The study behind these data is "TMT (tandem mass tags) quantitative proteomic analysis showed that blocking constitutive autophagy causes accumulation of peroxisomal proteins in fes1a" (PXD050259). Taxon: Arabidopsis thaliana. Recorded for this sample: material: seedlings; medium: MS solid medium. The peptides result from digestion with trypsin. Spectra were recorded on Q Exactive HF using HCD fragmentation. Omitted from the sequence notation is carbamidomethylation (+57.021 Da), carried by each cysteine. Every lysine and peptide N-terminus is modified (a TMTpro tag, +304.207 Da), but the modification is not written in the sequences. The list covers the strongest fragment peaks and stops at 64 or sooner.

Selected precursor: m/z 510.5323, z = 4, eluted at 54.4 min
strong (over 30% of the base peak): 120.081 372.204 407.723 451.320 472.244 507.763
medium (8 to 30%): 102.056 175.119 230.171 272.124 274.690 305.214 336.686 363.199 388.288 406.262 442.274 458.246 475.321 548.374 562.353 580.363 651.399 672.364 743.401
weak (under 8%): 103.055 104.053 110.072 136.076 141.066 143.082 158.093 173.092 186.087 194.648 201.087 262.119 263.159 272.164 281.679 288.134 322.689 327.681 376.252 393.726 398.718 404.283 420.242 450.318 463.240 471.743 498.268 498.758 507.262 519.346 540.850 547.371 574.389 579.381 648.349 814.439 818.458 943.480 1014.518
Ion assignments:
451.32	y1
580.36	y2
651.40	y3
442.27	b1
272.16	b2^2+
672.36	b3
336.69	b3^2+
743.40	b4
372.20	b4^2+
814.44	b5
407.72	b5^2+
943.48	b6
472.24	b6^2+
1014.52	b7
507.76	b7^2+
562.35	y2-H2O
281.68	y2-H2O^2+
263.16	b2-H2O^2+
327.68	b3-H2O^2+
363.20	b4-H2O^2+
398.72	b5-H2O^2+
463.24	b6-H2O^2+
498.76	b7-H2O^2+
143.08	AA internal
158.09	NA-CO internal
173.09	EA-CO internal
186.09	NA internal
201.09	EA internal
262.12	FN internal
272.12	EAA internal
102.06	E immonium
110.07	H immonium
120.08	F immonium
305.21	intact tag
What it could be:
  HTEAAEALFNAEK | secure, 99%
Formula: C78[13C]14H145N19[15N]4O28; Calculated monoisotopic mass: 2038.0980 Da; Error: +1.0 ppm; Bonds covered: 10 of 12; Order not shown by the fragments: L8-N10